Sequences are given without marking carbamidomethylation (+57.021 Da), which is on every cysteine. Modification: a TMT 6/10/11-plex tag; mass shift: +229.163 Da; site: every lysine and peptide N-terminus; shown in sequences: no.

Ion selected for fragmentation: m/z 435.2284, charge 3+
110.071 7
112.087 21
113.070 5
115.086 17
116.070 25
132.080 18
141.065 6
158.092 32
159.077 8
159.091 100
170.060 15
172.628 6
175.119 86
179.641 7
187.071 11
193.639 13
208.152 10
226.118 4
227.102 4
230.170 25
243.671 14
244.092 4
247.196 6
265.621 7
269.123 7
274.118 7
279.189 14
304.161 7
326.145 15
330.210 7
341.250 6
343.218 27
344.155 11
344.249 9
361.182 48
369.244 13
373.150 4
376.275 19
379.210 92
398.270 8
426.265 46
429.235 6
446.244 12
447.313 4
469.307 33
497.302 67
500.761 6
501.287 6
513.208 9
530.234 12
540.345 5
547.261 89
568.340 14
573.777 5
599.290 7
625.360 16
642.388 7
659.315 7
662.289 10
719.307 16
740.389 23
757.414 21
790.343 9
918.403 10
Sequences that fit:
- RGAAGDWGER: almost certain
Formula: C52[13C]4H87N18[15N]O17
Calculated monoisotopic mass: 1302.6632 Da
Bonds covered: 8 of 9
Source protein: Nucleolar and coiled-body phosphoprotein 1 (NOLC1, Q14978)
Residues: 648-657
Order taken from the database: G2-A3
Peak assignments:
Imm-R-NH3	112.087
y1-NH3	158.092
internal GE-CO	159.077
Imm-W	159.091
y1	175.119
internal GE	187.071
b1^2	193.639
tag ion	230.170
internal AGD	244.092
y4-NH3^2	265.621
y2	304.161
y3-NH3	344.155
y3	361.182
internal WGE	373.150
b6^2	379.210
b2-NH3	426.265
b3-NH3	497.302
b8^2	500.761
y4-NH3	530.234
y4	547.261
b4-NH3	568.340
b5-NH3	625.360
b5	642.388
y5	662.289
y6	719.307
b6-NH3	740.389
b6	757.414
y7	790.343
y9	918.403

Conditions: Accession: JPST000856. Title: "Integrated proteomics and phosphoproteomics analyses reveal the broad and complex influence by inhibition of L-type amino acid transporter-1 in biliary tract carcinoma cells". The specimen is from Homo sapiens. Experimental condition: strain: KKU-213; material: biliary tract cancer cells; extract: whole proteome. The enzyme used for digestion was trypsin. The instrument used was Q Exactive.